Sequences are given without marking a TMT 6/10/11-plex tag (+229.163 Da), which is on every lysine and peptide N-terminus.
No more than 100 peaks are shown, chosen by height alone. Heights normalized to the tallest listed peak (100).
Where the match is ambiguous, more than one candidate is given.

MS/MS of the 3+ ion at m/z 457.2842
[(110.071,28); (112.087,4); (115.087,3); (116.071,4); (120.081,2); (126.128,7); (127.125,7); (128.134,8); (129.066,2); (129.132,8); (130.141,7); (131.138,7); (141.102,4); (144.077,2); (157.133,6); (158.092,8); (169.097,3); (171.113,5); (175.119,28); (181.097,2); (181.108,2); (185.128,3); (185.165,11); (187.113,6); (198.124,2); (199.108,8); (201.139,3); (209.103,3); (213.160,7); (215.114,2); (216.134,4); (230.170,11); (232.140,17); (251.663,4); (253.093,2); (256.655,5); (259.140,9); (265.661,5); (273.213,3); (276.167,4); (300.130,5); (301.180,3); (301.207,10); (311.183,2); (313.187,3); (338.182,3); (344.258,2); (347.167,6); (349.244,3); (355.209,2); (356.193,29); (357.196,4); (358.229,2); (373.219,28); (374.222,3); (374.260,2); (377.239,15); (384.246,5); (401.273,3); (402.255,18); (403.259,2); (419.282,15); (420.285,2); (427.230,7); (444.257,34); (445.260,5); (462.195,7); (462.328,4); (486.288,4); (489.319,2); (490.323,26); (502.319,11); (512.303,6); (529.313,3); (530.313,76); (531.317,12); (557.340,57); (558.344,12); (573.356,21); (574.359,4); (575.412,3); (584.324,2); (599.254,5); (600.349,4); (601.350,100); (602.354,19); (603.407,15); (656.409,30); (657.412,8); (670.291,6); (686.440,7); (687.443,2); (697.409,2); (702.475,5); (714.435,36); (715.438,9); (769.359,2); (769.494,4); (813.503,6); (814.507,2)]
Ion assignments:
ion	m/z
imm R-NH3	112.087
tag reporter	126.128
tag reporter	127.125
tag reporter	128.134
tag reporter	129.132
tag reporter	130.141
tag reporter	131.138
internal-AP-CO	141.102
internal-AL-CO	157.133
y1-NH3	158.092
internal-AP	169.097
internal-PT-CO	171.113
y1	175.119
internal-PT-H2O	181.097
internal-AL	185.128
internal-LV-CO	185.165
y3++	187.113
internal-PT	199.108
internal-LV	213.160
tag ion	230.170
y2-NH3	259.140
a1	273.213
y2	276.167
b1	301.207
internal-QAL	313.187
y3-H2O	355.209
y3-NH3	356.193
y3-NH3 isotope	357.196
y3	373.219
y3 isotope	374.222
a2	374.260
b2-H2O	384.246
b2	402.255
b2 isotope	403.259
y4-NH3	427.230
y4	444.257
y4 isotope	445.260
a3	502.319
b3-H2O	512.303
b3	530.313
b3 isotope	531.317
y5	557.340
y5 isotope	558.344
a4	573.356
a4 isotope	574.359
b4-NH3	584.324
b4	601.350
b4 isotope	602.354
y6	656.409
y6 isotope	657.412
a5	686.440
a5 isotope	687.443
b5-NH3	697.409
b5	714.435
b5 isotope	715.438
y7	769.494
b6	813.503
b6 isotope	814.507
Rank 1: ATQALVLAPTR (prob. 99%)
Modifications: only the fixed ones | Chemical formula: C58[13C]4H109N16[15N]O17 | Monoisotopic mass: 1368.8292 Da | Intensity explained: 76% | Backbone bonds with an ion: 10 of 10 | Protein: Eukaryotic initiation factor 4A-I (EIF4A1, P60842) | Protein positions: 100-110 | Organism: Homo sapiens | Precursor neutral mass: 1368.831 Da | Stretches of unproven order: none
Another precursor seems to contribute: FLIVAHDDGR, charge 3, m/z 457.93; its peaks: y2 232.140, y3 347.167, y4 462.195, b2 490.323, y5 599.254, b3 603.407, y6 670.291, b4 702.475, y7 769.359

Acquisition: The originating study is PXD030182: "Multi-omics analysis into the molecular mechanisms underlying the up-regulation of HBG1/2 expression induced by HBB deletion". The biological material was derived from Homo sapiens. Sample details: strain: HUDEP2; material: cells; mixed conditions: wild type and HBB knockout. The digestion used trypsin. The measurements used LTQ Orbitrap as the mass spectrometer and HCD for fragmentation.